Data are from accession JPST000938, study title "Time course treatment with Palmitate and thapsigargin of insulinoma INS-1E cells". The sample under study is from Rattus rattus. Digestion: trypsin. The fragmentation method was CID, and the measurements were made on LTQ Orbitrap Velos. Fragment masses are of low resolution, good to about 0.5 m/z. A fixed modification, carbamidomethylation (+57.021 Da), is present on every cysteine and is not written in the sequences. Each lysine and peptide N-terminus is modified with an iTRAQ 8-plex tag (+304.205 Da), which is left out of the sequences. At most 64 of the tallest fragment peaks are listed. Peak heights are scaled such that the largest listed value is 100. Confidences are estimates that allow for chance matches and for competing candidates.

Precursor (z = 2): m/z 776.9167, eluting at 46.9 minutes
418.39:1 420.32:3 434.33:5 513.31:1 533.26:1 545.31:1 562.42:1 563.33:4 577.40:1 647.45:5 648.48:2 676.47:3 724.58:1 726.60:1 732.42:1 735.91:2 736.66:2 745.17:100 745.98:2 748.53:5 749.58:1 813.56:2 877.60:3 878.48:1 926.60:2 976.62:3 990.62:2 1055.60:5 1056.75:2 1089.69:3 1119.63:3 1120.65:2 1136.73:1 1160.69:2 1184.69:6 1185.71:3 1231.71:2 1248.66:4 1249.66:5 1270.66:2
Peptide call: EELSNVLAAM(ox)R
Estimated probability: 0.99
Calculated mass: 1551.8233 Da
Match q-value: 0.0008
Observed mass: 1551.819 Da
Order not fixed by the main ion series: L3-V6, A9-R11
Fragment ions: 990.62 = y9 | 1119.63 = y10 | 434.33 = b1 | 563.33 = b2 | 976.62 = b6 | 1089.69 = b7 | 1160.69 = b8 | 1120.65 = y10 isotope